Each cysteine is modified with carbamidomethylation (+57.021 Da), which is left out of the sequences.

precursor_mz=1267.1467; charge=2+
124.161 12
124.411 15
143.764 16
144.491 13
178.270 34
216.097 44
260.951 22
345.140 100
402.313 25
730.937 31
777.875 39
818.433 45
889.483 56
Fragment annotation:
m/z 216.097: b2
m/z 345.140: b3
m/z 818.433: y7
m/z 889.483: y8
Rank 1: TNEIAGDGTTTATVLAQAMIQEGLK
Confidence: toss-up

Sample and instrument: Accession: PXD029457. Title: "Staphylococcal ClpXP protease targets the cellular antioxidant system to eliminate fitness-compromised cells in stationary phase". Sampled organism(s): Staphylococcus aureus. Enzyme used for proteolysis: trypsin. Data acquired on Orbitrap Fusion Lumos.